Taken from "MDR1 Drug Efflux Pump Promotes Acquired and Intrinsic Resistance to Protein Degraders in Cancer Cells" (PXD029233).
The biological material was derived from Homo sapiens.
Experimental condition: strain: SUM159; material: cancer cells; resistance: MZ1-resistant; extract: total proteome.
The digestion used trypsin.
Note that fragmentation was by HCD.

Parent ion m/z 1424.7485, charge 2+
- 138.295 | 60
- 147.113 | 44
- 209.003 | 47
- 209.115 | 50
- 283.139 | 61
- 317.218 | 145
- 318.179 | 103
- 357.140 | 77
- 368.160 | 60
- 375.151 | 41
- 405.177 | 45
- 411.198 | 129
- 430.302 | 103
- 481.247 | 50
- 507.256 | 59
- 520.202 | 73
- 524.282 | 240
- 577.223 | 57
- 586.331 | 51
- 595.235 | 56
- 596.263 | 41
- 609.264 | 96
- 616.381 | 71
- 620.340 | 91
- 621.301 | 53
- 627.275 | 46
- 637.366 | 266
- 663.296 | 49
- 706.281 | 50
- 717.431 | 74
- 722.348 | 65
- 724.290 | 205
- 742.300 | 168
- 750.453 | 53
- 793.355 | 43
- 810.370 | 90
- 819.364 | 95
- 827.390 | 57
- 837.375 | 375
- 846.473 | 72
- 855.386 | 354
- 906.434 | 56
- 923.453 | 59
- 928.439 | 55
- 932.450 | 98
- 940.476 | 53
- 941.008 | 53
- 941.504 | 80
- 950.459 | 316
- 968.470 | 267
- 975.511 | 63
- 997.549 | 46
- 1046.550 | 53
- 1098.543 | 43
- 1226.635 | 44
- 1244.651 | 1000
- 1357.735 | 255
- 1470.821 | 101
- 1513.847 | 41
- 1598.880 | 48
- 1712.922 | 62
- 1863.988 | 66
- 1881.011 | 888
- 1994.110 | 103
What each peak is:
147.113: y1
283.139: PAN internal
317.218: y3
318.179: GFL internal
357.140: b4-H2O
368.160: YGF internal
375.151: b4
411.198: PANQ internal
430.302: y4
481.247: YGFL internal
520.202: b5-H2O
524.282: PANQI internal
577.223: b6-H2O
595.235: b6
616.381: y5
637.366: PANQII internal
717.431: y6
724.290: b7-H2O
742.300: b7
827.390: a8
837.375: b8-H2O
846.473: y7
855.386: b8
940.476: a9
941.008: y17²⁺
941.504: y17²⁺ iso1
950.459: b9-H2O
968.470: b9
975.511: y8
997.549: y18²⁺
1046.550: y9
1226.635: y11-H2O
1244.651: y11
1357.735: y12
1470.821: y13
1598.880: y14
1712.922: y15
1863.988: y17-NH3
1881.011: y17
1994.110: y18
Suggested sequence: DTGTYGFLLPANQIIPTAEETWLGLK, 0.99
PTMs: none | Monoisotopic mass: 2847.4695 Da | Backbone bonds with an ion: 18 of 25 | Organism: Homo sapiens | Neutral mass: 2847.482 Da | Stretches of unproven order: D1-T4, Y5-G6, P10-A11, P16-T17, G24-L25